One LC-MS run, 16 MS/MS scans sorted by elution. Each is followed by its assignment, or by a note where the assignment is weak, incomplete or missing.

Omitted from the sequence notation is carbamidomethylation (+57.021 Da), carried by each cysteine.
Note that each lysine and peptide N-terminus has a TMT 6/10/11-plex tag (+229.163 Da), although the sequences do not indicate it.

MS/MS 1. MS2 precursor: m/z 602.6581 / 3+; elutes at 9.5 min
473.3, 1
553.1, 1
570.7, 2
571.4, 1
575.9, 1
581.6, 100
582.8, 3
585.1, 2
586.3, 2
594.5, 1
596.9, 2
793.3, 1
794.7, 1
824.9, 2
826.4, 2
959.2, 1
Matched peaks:
- 596.9: parent-18(3+)
Candidate sequences: {"GEEASQAQM[Oxidation]RPK": "uncertain"}

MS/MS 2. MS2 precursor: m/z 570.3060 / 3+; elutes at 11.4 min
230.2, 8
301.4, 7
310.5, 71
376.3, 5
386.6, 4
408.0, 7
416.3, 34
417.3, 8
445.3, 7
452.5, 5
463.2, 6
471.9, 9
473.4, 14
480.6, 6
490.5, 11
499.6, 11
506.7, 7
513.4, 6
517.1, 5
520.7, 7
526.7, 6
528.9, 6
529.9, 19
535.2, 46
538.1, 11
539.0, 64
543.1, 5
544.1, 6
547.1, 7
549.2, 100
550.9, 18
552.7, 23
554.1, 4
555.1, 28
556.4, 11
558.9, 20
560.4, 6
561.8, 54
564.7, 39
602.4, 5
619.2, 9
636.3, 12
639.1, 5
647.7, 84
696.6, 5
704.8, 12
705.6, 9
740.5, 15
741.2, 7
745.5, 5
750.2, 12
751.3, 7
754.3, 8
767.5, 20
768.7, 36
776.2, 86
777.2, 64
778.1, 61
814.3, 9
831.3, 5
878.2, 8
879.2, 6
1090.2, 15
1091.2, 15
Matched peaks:
- 310.5: y3(2+) +SKR
- 831.3: y5 +PD
- 480.6: y6(2+) +Q
- 647.7: y9(2+) +GYN
- 704.8: y10(2+) +D
- 473.4: b3 +ADG
- 636.3: b4 +Y
- 750.2: b5 +N
- 878.2: b6 +Q
- 602.4: y3-17
- 445.3: a3
- 416.3: y5(2+) or b2
- 619.2: y3 or y8(2+)
- 751.3: b5 13C
Candidate sequences: {"ADGYNQPDSKR": "secure"}
Modified residues: only the fixed ones
Matched intensity: 23%

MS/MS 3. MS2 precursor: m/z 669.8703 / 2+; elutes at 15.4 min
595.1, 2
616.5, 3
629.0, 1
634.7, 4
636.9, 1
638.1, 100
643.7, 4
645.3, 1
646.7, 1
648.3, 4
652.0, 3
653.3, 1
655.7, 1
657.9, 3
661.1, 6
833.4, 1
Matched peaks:
- 661.1: parent-18(2+)
Candidate sequences: {"M[Oxidation]EEQVTK": "uncertain"}

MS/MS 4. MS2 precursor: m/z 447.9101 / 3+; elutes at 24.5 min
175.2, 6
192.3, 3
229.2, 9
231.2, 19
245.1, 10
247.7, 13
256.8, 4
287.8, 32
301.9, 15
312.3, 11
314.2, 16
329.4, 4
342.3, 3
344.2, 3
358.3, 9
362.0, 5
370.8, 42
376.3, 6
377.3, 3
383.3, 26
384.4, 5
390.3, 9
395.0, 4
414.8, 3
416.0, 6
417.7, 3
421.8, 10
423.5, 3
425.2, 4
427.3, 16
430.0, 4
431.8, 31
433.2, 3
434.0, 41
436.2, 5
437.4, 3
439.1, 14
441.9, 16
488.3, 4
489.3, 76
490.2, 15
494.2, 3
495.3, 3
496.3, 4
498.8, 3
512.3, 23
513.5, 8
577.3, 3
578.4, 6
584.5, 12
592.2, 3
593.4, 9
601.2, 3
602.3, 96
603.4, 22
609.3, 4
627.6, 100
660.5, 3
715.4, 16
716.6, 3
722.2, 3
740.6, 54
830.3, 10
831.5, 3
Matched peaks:
- 175.2: y1 +R
- 312.3: y2 +H
- 383.3: y3 +A
- 512.3: y4 +E
- 256.8: y4(2+)
- 627.6: y5 +D
- 314.2: y5(2+)
- 740.6: y6 +I
- 370.8: y6(2+)
- 427.3: y7(2+) +I
- 390.3: b1 +C
- 489.3: b2 +V
- 602.3: b3 +I
- 301.9: b3(2+)
- 715.4: b4 +I
- 358.3: b4(2+)
- 830.3: b5 +D
- 584.5: b8(2+) +EAH
- 247.7: y6(3+) or y4-18(2+)
- 441.9: parent-18(3+)
- 384.4: y3 13C
- 490.2: b2 13C
- 603.4: b3 13C
- 716.6: b4 13C
- 831.5: b5 13C
Candidate sequences: {"CVIIDEAHR": "secure"}
Modified residues: only the fixed ones
Matched intensity: 68%

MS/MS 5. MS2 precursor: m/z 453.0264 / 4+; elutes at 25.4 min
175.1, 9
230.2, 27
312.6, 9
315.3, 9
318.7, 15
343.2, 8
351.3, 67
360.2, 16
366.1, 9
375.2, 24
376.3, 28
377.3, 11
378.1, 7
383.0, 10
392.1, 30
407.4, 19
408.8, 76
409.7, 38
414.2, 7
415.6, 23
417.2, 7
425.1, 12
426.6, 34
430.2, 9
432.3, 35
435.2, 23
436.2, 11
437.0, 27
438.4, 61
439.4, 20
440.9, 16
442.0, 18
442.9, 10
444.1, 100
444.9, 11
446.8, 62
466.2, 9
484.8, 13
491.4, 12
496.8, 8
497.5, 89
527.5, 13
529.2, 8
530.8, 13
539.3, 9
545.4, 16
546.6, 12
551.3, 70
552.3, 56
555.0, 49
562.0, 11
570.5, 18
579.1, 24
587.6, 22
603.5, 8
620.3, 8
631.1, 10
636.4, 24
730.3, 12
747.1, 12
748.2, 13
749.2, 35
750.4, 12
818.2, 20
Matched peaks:
- 376.3: y1 +K
- 539.3: y2 +Y
- 636.4: y3 +P
- 497.5: y4(2+) +K
- 555.0: y5(2+) +D
- 351.3: b4(2+)
- 587.6: b6(2+) +DK
- 392.1: b6(3+)
- 603.5: y6-18(2+)
- 408.8: b5(2+) or y6(3+)
Candidate sequences: {"RSLDDKPYK": "probable"}
Modified residues: only the fixed ones
Matched intensity: 27%

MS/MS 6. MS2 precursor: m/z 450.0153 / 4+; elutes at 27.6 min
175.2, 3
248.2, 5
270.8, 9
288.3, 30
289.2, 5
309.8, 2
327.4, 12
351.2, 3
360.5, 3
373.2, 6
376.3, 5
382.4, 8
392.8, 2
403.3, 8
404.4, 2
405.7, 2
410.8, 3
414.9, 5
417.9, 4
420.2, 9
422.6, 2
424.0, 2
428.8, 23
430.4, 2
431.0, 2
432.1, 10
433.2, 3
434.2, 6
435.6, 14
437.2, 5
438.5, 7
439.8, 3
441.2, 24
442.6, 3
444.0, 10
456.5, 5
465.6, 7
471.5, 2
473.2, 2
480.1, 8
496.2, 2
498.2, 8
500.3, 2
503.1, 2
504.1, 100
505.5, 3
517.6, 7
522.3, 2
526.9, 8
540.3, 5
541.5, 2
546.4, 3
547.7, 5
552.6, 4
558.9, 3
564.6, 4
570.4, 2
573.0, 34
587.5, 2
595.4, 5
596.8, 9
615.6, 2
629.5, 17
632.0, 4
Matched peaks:
- 175.2: y1 +R
- 288.3: y2 +L
- 540.3: y4 +DH
- 270.8: y4(2+)
- 327.4: y5(2+) +L
- 573.0: b7(2+)
- 629.5: b8(2+) +L
- 504.1: b10(3+) +DH
Candidate sequences: {"SGNLDKALDHLR": "probable"}
Modified residues: only the fixed ones
Matched intensity: 42%

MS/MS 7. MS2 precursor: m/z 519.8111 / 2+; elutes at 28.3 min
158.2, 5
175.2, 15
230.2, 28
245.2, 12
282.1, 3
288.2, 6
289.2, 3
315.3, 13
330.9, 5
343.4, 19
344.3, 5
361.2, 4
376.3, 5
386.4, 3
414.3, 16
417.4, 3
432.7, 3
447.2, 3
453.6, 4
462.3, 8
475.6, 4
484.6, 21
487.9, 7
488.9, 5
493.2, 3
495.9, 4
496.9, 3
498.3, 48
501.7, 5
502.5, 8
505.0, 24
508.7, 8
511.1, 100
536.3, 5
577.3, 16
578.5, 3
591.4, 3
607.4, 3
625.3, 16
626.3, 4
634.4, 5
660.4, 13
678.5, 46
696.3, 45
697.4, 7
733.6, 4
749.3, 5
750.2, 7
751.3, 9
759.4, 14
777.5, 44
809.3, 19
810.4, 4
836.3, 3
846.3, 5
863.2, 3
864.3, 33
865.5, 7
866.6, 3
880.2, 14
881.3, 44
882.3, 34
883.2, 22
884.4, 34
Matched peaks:
- 175.2: y1 +R
- 361.2: y3 +VS
- 462.3: y4 +T
- 625.3: y5 +Y
- 696.3: y6 +A
- 343.4: b1 +L
- 414.3: b2 +A
- 577.3: b3 +Y
- 678.5: b4 +T
- 777.5: b5 +V
- 864.3: b6 +S
- 158.2: y1-17
- 245.2: y2-17
- 607.4: y5-18
- 660.4: b4-18
- 759.4: b5-18
- 315.3: a1
- 386.4: a2
- 511.1: parent-18(2+)
- 578.5: b3 13C
- 626.3: y5 13C
- 697.4: y6 13C
- 865.5: b6 13C
Candidate sequences: {"LAYTVSR": "secure"}
Modified residues: only the fixed ones
Matched intensity: 51%

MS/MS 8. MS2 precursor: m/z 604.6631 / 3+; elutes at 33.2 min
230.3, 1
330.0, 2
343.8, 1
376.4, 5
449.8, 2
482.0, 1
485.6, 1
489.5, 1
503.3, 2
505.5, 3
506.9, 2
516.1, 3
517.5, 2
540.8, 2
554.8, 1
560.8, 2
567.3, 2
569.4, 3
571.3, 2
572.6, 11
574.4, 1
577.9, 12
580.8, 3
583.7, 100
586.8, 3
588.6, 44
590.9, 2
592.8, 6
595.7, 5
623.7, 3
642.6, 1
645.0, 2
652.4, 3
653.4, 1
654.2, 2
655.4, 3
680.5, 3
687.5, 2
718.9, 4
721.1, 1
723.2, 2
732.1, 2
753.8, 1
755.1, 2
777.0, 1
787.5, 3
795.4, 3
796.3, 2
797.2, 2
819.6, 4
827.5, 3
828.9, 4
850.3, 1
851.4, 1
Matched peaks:
- 655.4: b7(2+)
- 819.6: b10(2+) +QAE
Candidate sequences: {"KVM[Oxidation]EAFEQAER": "probable"}
Modified residues: oxidation on M3
Matched intensity: 2%

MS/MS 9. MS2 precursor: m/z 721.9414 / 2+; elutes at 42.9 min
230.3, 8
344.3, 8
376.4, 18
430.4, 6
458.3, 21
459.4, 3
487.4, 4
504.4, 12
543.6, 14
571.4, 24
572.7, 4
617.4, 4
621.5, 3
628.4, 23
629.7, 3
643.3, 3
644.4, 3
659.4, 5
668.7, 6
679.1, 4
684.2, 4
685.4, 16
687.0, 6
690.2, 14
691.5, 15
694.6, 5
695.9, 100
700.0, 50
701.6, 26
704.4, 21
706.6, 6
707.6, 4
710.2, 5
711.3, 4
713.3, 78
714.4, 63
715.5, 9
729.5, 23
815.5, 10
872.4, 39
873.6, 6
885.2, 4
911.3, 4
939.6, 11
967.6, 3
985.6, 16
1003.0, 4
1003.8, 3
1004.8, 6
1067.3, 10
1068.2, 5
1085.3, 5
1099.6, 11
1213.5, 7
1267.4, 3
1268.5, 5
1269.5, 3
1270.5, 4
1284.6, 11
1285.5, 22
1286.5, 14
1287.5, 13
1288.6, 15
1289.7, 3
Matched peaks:
- 376.4: y1 +K
- 504.4: y2 +Q
- 617.4: y3 +L
- 815.5: y5 +TP
- 872.4: y6 +G
- 985.6: y7 +L
- 1099.6: y8 +N
- 344.3: b1 +N
- 458.3: b2 +N
- 571.4: b3 +L
- 628.4: b4 +G
- 729.5: b5 +T
- 939.6: b7 +PL
- 487.4: y2-17
- 967.6: y7-18
- 430.4: a2
- 543.6: a3
- 713.3: parent-18(2+)
- 459.4: b2 13C
Candidate sequences: {"NNLGTPLQK": "secure"}
Modified residues: only the fixed ones
Matched intensity: 38%

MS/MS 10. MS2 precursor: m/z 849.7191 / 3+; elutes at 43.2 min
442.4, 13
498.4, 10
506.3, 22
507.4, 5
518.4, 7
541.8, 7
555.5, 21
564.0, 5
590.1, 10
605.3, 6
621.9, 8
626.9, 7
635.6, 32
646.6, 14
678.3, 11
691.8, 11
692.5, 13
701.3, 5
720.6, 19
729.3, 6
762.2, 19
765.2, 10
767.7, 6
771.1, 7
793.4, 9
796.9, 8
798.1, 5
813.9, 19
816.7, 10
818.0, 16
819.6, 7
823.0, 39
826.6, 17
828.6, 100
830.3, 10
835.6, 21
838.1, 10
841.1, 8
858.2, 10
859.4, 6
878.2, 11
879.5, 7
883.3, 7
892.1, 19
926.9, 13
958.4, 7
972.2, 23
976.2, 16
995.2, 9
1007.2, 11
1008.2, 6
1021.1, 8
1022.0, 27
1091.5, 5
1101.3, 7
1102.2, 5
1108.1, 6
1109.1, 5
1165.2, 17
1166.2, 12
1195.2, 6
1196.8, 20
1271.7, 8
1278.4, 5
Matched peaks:
- 605.3: y5
- 765.2: y6 +C
- 878.2: y7 +L
- 1007.2: y8 +E
- 1108.1: y9 +T
- 1165.2: y10 +G
- 1278.4: y11 +L
- 729.3: b4
- 858.2: b5 +E
- 995.2: b6 +H
- 635.6: b8(2+) +NC
- 691.8: b9(2+) +L
- 720.6: b10(2+) +G
- 835.6: b12(2+) +TE
- 892.1: b13(2+) +L
- 972.2: b14(2+) +C
- 767.7: y13-18(2+)
- 859.4: b5 13C
- 1008.2: y8 13C
- 1109.1: y9 13C
- 1166.2: y10 13C
Candidate sequences: {"CQPNEHNCLGTELCVPM[Oxidation]SR": "secure"}
Modified residues: oxidation on M17
Matched intensity: 30%

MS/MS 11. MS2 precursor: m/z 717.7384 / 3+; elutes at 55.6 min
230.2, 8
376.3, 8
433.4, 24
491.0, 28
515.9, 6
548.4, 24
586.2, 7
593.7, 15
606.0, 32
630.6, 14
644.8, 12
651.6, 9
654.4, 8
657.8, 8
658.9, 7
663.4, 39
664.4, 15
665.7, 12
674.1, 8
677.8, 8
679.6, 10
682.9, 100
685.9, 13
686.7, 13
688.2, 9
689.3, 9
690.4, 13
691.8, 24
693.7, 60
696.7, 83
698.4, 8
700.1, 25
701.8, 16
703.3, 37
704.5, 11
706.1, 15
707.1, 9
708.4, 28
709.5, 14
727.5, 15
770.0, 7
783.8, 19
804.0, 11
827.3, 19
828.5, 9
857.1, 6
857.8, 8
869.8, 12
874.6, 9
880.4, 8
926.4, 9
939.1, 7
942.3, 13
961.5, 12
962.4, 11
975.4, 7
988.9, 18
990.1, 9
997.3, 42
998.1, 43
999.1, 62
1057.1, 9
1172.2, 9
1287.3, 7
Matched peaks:
- 376.3: y1 +K
- 593.7: y6(2+)
- 804.0: y9(2+) +YEE
- 869.8: y10(2+) +M
- 926.4: y11(2+) +I
- 708.4: b4
- 690.4: b4-18
- 709.5: b4 13C
Candidate sequences: {"AIMYEETTYSKK": "probable"}
Modified residues: only the fixed ones
Matched intensity: 9%

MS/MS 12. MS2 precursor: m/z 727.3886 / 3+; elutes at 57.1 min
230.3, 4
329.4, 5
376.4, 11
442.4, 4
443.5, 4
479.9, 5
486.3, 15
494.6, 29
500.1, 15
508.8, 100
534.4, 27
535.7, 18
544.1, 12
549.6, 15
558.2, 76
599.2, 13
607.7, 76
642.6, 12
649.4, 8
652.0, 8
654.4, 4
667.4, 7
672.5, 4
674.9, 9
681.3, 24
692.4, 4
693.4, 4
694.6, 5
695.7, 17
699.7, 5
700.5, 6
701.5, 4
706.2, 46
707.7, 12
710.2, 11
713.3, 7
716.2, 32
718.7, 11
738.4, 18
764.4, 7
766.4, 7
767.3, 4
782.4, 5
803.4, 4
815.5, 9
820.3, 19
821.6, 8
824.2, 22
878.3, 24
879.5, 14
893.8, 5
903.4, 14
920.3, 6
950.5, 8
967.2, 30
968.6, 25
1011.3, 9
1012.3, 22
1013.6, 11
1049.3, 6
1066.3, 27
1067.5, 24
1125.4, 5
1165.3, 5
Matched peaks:
- 649.4: y4
- 706.2: y5 +G
- 820.3: y6 +N
- 967.2: y7 +F
- 1066.3: y8 +V
- 1165.3: y9 +V
- 652.0: y10(2+) +H
- 764.4: b5
- 878.3: b6 +N
- 558.2: b8(2+) +HV
- 607.7: b9(2+) +V
- 681.3: b10(2+) +F
- 738.4: b11(2+) +N
- 766.4: b12(2+) +G
- 824.2: b13(2+) +D
- 903.4: b15(2+) +GT
- 699.7: y11-18(2+)
Candidate sequences: {"FTTNANHVVFNGDGTK": "secure"}
Modified residues: only the fixed ones
Matched intensity: 41%

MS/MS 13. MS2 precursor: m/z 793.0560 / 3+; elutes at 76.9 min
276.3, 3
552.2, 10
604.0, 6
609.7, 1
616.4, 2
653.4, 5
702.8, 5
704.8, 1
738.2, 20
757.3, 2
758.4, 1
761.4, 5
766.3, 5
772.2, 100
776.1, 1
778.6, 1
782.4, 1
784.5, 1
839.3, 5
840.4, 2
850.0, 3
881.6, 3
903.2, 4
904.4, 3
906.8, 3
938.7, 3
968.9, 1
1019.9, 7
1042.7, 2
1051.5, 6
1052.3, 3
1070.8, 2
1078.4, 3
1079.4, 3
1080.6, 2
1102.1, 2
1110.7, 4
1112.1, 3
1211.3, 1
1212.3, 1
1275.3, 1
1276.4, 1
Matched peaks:
- 276.3: y2 +TR
- 616.4: y5 +NPE
- 552.2: y7(2+) +KE
- 738.2: y10(2+) +WAD
- 881.6: b10(2+)
- 938.7: b11(2+) +N
- 1051.5: b13(2+) +PE
- 1102.1: b14(2+) +T
Candidate sequences: {"FM[Oxidation]YTDWADKENPETR": "probable"}
Modified residues: oxidation on M2
Matched intensity: 20%

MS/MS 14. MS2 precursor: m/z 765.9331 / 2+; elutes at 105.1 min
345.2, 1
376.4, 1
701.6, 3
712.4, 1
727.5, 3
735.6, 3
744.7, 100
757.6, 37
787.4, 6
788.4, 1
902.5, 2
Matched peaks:
- 376.4: y1 +K
- 787.4: y4 +YFT
- 744.7: b5
- 727.5: b5-17
- 788.4: y4 13C
Candidate sequences: {"LTQGDYFTK": "probable"}
Modified residues: only the fixed ones
Matched intensity: 71%

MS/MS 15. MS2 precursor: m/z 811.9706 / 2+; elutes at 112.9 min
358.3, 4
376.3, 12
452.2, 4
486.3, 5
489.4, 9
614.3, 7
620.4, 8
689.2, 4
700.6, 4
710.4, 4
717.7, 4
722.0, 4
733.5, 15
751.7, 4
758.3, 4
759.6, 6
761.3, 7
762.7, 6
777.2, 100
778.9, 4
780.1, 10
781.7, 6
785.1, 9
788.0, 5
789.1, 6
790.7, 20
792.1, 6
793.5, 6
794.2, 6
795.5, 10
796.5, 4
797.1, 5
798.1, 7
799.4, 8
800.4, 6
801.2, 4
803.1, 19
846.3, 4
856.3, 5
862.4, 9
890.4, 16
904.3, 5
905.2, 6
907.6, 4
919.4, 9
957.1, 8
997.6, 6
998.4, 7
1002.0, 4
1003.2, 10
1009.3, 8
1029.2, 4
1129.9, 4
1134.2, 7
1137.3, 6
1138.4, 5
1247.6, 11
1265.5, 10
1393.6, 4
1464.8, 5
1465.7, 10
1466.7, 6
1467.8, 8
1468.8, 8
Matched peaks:
- 376.3: y1 +K
- 489.4: y2 +L
- 620.4: y3 +M
- 733.5: y4 +I
- 862.4: y5 +E
- 1265.5: y9
- 486.3: b3 +QGA
- 614.3: b4 +Q
- 761.3: b5 +F
- 890.4: b6 +E
- 1247.6: b9 +IML
- 803.1: parent-18(2+)
Candidate sequences: {"QGAQFEIMLK": "secure"}
Modified residues: only the fixed ones
Matched intensity: 24%

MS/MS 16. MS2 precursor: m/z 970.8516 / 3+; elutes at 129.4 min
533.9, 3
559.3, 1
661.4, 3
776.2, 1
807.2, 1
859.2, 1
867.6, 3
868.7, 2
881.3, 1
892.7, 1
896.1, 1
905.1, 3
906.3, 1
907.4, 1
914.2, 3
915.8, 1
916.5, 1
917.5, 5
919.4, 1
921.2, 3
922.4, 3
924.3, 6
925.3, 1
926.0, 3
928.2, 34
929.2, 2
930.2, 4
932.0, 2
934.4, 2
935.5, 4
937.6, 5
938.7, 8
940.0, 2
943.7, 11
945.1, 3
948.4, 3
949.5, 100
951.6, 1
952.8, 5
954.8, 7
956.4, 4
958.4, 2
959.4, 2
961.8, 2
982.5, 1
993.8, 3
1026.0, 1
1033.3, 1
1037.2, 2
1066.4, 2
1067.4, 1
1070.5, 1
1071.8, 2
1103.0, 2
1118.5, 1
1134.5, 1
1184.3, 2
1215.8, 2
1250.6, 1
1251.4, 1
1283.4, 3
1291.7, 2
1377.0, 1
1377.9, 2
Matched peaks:
- 924.3: y9
- 921.2: y17(2+)
- 937.6: b14(2+)
- 925.3: y9 13C
Candidate sequences: {"VQQELSRPGM[Oxidation]LEM[Oxidation]LLPGQPEAVAR": "probable"}
Modified residues: oxidation on M10 and oxidation on M13
Matched intensity: 5%

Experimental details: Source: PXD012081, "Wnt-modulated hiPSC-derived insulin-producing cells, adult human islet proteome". Sample source (organism): Homo sapiens. Protease used: trypsin. MS instrument: Orbitrap Fusion | fragmentation: CID. Fragments were measured at unit resolution, so match them within 0.5 m/z.